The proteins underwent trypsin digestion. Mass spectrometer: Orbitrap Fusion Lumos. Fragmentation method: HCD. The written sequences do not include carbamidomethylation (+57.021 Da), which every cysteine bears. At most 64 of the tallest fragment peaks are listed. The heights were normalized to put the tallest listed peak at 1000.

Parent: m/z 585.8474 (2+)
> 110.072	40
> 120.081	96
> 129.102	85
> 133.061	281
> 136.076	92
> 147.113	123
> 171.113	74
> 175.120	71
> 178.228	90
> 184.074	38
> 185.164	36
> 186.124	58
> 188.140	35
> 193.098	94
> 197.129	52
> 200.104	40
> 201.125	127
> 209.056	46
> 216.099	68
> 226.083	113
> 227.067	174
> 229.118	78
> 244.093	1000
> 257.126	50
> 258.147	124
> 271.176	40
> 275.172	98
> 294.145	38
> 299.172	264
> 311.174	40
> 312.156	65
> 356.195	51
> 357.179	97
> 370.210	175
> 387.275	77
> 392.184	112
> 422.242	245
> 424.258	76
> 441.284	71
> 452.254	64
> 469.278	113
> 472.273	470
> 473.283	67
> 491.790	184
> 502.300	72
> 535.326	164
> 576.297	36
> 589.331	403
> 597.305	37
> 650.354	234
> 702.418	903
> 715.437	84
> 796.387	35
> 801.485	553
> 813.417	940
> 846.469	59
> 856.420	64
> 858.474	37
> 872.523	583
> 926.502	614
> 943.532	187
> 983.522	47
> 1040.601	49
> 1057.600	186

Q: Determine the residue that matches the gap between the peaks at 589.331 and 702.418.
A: A gap of 113.087 fits leucine or isoleucine (L/I), residue mass 113.084.

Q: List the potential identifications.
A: LGQAVLSDVLR [confident]

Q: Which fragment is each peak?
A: 171.11: b_2; 175.12: y_1; 257.13: int GQA; 271.18: a_3; 299.17: b_3; 356.20: int GQAV; 370.21: b_4; 387.28: y_3; 441.28: a_5; 452.25: b_5-17; 469.28: b_5; 491.79: y_9-18^2; 502.30: y_4; 589.33: y_5; 702.42: y_6; 801.49: y_7; 872.52: y_8; 1057.60: y_10
Looks chimeric with: DQIYDIFQK, charge 2, m/z 585.30; its peaks: 147.11: y_1; 244.09: b_2; 275.17: y_2; 357.18: b_3; 422.24: y_3; 535.33: y_4; 650.35: y_5; 813.42: y_6; 926.50: y_7